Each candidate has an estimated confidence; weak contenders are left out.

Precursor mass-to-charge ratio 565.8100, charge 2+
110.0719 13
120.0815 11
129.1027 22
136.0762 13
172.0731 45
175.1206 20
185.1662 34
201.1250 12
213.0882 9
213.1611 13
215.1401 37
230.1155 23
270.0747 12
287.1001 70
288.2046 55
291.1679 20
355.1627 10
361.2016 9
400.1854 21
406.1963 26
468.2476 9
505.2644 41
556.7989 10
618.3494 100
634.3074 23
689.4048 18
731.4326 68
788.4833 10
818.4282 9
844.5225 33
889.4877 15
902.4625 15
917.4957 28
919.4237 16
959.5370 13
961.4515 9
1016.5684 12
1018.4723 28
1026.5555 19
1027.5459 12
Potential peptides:
1. NGDLIIVDGSK, almost certain
Chemical formula: C48H83N13O18 | Calculated mass: 1129.5979 Da | Mass error: +6.7 ppm | Explained intensity: 55% | Bonds covered: 8 of 10 | Protein: Phosphoenolpyruvate-protein phosphotransferase (SAMN02745219_02478, A0A1M6J0X3) | Termini: one end was not made by the enzyme | Stretches of unproven order: G9-K11
Ion assignments:
110.0719 13 <?>
120.0815 11 <?>
129.1027 22 <y1-H2O>
136.0762 13 <?>
172.0731 45 <b2>
175.1206 20 <?>
185.1662 34 <internal-IV-CO>
201.1250 12 <?>
213.0882 9 <?>
213.1611 13 <internal-IV>
215.1401 37 <?>
230.1155 23 <?>
270.0747 12 <b3-NH3>
287.1001 70 <b3>
288.2046 55 <?>
291.1679 20 <y3>
355.1627 10 <?>
361.2016 9 <?>
400.1854 21 <b4>
406.1963 26 <y4>
468.2476 9 <?>
505.2644 41 <y5>
556.7989 10 <precursor-H2O^2>
618.3494 100 <y6>
634.3074 23 <?>
689.4048 18 <?>
731.4326 68 <y7>
788.4833 10 <?>
818.4282 9 <?>
844.5225 33 <y8>
889.4877 15 <?>
902.4625 15 <?>
917.4957 28 <?>
919.4237 16 <?>
959.5370 13 <?>
961.4515 9 <?>
1016.5684 12 <y10>
1018.4723 28 <?>
1026.5555 19 <?>
1027.5459 12 <?>

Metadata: The biological source of the sample is Desulfofundulus sp. TPOSR. Recorded for this sample: strain: TPOSR (DSM 110707); genome: GCF_011393055.1; material: cells; treatment: methanol (20 mM) as electron donor; time: mid-exponential phase. Digestion enzyme: trypsin. For these measurements the instrument was Orbitrap Exploris 480 and fragmentation was done by HCD.